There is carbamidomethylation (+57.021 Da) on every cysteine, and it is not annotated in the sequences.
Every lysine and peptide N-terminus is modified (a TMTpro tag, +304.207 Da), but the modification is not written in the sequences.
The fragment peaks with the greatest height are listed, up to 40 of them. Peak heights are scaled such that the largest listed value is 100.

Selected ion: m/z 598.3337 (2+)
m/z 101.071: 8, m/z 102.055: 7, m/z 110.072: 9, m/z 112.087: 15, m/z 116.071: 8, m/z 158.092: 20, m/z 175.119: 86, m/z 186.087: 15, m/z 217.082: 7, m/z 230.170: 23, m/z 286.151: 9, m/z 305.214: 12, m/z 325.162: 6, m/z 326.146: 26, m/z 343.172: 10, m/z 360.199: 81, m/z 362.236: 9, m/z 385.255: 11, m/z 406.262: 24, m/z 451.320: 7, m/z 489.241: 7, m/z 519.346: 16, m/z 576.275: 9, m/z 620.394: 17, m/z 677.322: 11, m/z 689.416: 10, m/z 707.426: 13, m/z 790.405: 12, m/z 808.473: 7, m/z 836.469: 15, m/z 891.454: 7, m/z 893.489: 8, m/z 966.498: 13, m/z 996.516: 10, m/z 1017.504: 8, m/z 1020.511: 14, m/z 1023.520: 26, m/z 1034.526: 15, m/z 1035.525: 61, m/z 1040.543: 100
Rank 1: TLTSEGQR - 99%
PTMs: only the fixed ones
Chemical formula: C43[13C]7H87N13[15N]2O18
Monoisotopic mass: 1194.6529 Da
Error: -0.0 ppm
Explained intensity: 54%
Cleavages seen: 7 of 7
Neutral mass: 1194.653 Da
Annotated peaks:
m/z 101.071: 8 [immonium Q], m/z 102.055: 7 [immonium E], m/z 110.072: 9 [none], m/z 112.087: 15 [immonium R-NH3], m/z 116.071: 8 [none], m/z 158.092: 20 [y1-NH3], m/z 175.119: 86 [y1], m/z 186.087: 15 [int(GQ)], m/z 217.082: 7 [int(SE)], m/z 230.170: 23 [none], m/z 286.151: 9 [y2-NH3], m/z 305.214: 12 [intact tag], m/z 325.162: 6 [none], m/z 326.146: 26 [none], m/z 343.172: 10 [y3-NH3], m/z 360.199: 81 [y3], m/z 362.236: 9 [none], m/z 385.255: 11 [none], m/z 406.262: 24 [b1], m/z 451.320: 7 [none], m/z 489.241: 7 [y4], m/z 519.346: 16 [b2], m/z 576.275: 9 [y5], m/z 620.394: 17 [b3], m/z 677.322: 11 [y6], m/z 689.416: 10 [b4-H2O], m/z 707.426: 13 [b4], m/z 790.405: 12 [y7], m/z 808.473: 7 [a5], m/z 836.469: 15 [b5], m/z 891.454: 7 [none], m/z 893.489: 8 [b6], m/z 966.498: 13 [none], m/z 996.516: 10 [none], m/z 1017.504: 8 [none], m/z 1020.511: 14 [none], m/z 1023.520: 26 [none], m/z 1034.526: 15 [none], m/z 1035.525: 61 [none], m/z 1040.543: 100 [none]

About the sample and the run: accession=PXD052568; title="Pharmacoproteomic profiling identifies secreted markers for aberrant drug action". The analysed material came from Homo sapiens. Conditions of this sample: strain: HepaRG. The protein sample was treated with trypsin for digestion.